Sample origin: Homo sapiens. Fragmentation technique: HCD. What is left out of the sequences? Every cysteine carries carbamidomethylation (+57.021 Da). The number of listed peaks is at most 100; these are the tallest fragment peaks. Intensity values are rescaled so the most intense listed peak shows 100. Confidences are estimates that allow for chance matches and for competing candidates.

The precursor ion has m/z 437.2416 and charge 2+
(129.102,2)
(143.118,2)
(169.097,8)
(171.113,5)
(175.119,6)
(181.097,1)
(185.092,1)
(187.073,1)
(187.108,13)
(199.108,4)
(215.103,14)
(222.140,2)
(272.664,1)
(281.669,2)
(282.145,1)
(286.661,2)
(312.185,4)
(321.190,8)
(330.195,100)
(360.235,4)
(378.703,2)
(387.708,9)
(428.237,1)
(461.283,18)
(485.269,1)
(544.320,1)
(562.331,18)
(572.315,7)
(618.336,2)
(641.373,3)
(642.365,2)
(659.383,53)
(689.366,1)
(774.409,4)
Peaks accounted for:
330.20: y6 2+
659.38: y6
562.33: y5
461.28: y4
215.10: b2
187.11: a2
387.71: y7 2+
321.19: y6-H2O 2+
175.12: y1
171.11: internal PT-CO
774.41: y7
199.11: internal PT
360.24: y3
641.37: y6-H2O
281.67: y5 2+
222.14: y4-H2O 2+
378.70: y7-H2O 2+
544.32: y5-H2O
181.10: internal PT-H2O
485.27: internal PTTGK
272.66: y5-H2O 2+
428.24: precursor-H2O 2+
Top hit: VDPTTGKR
Confidence: near certain
PTMs: none; Chemical formula: C36H64N12O13; Calculated mass: 872.4716 Da; Intensity explained: 89%; Backbone bonds with an ion: 6 of 7; Protein match: Serine/threonine-protein kinase PLK2 (PLK2, Q9NYY3); Precursor neutral mass: 872.469 Da; Order not shown by the fragments: G6-K7